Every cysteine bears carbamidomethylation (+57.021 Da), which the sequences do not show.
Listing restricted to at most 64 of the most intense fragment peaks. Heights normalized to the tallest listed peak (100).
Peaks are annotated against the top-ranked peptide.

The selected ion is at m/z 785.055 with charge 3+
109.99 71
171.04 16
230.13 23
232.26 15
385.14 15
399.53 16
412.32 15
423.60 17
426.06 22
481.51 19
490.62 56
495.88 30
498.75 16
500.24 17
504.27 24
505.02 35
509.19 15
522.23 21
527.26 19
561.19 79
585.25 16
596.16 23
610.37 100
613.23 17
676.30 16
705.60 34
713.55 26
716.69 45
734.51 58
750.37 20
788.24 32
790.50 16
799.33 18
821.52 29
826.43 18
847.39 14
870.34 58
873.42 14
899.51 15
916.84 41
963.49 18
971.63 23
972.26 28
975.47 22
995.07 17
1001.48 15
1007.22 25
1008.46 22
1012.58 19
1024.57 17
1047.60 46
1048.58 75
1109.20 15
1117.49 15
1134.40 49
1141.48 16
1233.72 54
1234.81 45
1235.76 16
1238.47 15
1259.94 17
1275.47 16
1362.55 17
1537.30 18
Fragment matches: y4 = 522.23, y6 = 750.37, y7 = 821.52, y9 = 1047.60, y10 = 1134.40, y11 = 1233.72, y17++ = 971.63, b3 = 412.32, b7 = 870.34, b9++ = 561.19, b10++ = 610.37, b16++ = 916.84, b8++ or y4-H2O = 504.27, immonium H = 109.99, y11 13C = 1234.81
First choice: [Formyl]-FVHSENQHLVSPEALDFLDK, leaning, 70%

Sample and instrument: The sample derives from Homo sapiens. The peptides come from proteins digested with trypsin. Setup: Orbitrap Eclipse, HCD. The fragment scans are low resolution (about ±0.5 m/z).